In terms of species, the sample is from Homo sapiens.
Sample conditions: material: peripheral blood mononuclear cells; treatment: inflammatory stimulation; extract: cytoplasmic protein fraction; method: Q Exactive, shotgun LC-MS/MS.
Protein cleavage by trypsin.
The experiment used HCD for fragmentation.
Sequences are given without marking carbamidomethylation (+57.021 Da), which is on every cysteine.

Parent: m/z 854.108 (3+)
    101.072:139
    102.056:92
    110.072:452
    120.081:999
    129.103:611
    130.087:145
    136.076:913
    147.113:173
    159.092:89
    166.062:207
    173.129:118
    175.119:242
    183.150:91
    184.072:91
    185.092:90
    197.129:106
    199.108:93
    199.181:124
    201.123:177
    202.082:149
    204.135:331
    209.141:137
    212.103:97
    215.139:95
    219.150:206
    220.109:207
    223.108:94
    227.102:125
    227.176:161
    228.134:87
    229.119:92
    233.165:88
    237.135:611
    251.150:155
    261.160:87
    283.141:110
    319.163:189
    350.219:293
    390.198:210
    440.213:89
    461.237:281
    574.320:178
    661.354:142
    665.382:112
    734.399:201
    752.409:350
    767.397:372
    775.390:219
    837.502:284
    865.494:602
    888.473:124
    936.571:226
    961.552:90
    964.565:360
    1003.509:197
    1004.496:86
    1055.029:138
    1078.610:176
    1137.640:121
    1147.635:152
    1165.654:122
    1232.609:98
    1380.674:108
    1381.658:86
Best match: RLFTFSLVNSYGTADINSLAADGK [0.99]
Modifications: none
Calculated mass: 2559.2969 Da
Backbone bonds with an ion: 17 of 23
Source protein: Ubiquitin carboxyl-terminal hydrolase 4 (USP4, Q13107)
Observed mass: 2559.302 Da
Order not shown by the fragments: R1-F5, G12-A14
Annotation:
    101.072:139 = ?
    102.056:92 = ?
    110.072:452 = ?
    120.081:999 = imm F
    129.103:611 = y1-H2O+
    130.087:145 = y1-NH3+
    136.076:913 = imm Y
    147.113:173 = y1+
    159.092:89 = ?
    166.062:207 = ?
    173.129:118 = int SL-CO
    175.119:242 = ?
    183.150:91 = ?
    184.072:91 = int NS-H2O
    185.092:90 = ?
    197.129:106 = ?
    199.108:93 = ?
    199.181:124 = ?
    201.123:177 = int SL
    202.082:149 = int NS
    204.135:331 = y2+
    209.141:137 = ?
    212.103:97 = ?
    215.139:95 = ?
    219.150:206 = ?
    220.109:207 = ?
    223.108:94 = ?
    227.102:125 = ?
    227.176:161 = ?
    228.134:87 = int IN
    229.119:92 = int DI
    233.165:88 = int LF-CO
    237.135:611 = ?
    251.150:155 = b4-NH3++
    261.160:87 = int LF
    283.141:110 = ?
    319.163:189 = y3+
    350.219:293 = ?
    390.198:210 = y4+
    440.213:89 = ?
    461.237:281 = y5+
    574.320:178 = y6+
    661.354:142 = y7+
    665.382:112 = b5+
    734.399:201 = b6-H2O+
    752.409:350 = b6+
    767.397:372 = ?
    775.390:219 = y8+
    837.502:284 = a7+
    865.494:602 = b7+
    888.473:124 = y9+
    936.571:226 = a8+
    961.552:90 = ?
    964.565:360 = b8+
    1003.509:197 = y10+
    1004.496:86 = ?
    1055.029:138 = ?
    1078.610:176 = b9+
    1137.640:121 = a10+
    1147.635:152 = b10-H2O+
    1165.654:122 = b10+
    1232.609:98 = y13+
    1380.674:108 = ?
    1381.658:86 = ?